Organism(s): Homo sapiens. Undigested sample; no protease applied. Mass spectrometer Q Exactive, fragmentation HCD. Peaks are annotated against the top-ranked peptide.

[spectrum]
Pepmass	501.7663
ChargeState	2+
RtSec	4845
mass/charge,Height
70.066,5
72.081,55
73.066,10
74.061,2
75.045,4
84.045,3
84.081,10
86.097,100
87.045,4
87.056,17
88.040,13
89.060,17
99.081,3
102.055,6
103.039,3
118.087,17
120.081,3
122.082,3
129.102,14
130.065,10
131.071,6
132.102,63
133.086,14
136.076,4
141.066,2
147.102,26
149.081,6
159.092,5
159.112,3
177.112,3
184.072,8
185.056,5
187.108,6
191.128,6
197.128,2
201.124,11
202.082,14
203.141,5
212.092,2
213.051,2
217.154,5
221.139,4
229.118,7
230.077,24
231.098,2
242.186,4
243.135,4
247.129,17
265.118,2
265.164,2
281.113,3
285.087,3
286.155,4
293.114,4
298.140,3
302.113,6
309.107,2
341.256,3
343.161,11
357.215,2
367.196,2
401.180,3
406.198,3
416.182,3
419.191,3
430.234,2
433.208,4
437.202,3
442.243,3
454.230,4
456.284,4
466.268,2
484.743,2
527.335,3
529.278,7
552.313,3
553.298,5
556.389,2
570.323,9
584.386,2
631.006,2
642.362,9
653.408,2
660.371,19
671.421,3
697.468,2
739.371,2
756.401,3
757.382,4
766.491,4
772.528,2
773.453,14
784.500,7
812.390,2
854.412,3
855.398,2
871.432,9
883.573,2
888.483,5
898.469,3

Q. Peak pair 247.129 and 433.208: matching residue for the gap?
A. Taking the difference yields 186.079, in agreement with tryptophan (W), residue mass 186.079.

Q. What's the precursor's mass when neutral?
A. The value is 1001.518 Da, the product of (m/z − 1.00728) and 2.

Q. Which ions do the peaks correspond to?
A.
  72.08 Imm-V
  84.08 Imm-K-NH3
  86.10 Imm-L/I
  87.06 a1
  88.04 Imm-D
  132.10 y1
  159.09 Imm-W
  202.08 a2
  213.05 b2-NH3
  229.12 y2-H2O
  230.08 b2
  242.19 internal IK
  247.13 y2
  286.16 internal VW
  302.11 internal WD
  341.26 internal IKV
  343.16 b3
  357.22 internal DIK
  401.18 internal VWD
  433.21 y3
  454.23 b4-NH3
  456.28 internal DIKV
  527.34 internal IKVW
  529.28 internal KVWD
  552.31 b5-H2O
  553.30 b5-NH3
  570.32 b5
  642.36 y5-H2O
  660.37 y5
  739.37 b6-NH3
  756.40 b6
  773.45 y6
  871.43 b7
  888.48 y7

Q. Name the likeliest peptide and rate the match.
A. NDIKVWDL
Chance of being right: 0.99
Not ruled out: nothing close

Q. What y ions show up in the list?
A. y1, y2, y3, y5, y6 and y7.

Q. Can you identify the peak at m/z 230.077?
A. The identity of the m/z 230.077 peak is b2: the first 2 residues (ND), charge 1+.

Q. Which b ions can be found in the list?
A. b2, b3, b5, b6 and b7.

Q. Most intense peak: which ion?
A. Ion Imm-L/I is the peak at m/z 86.097: the immonium ion of leucine or isoleucine.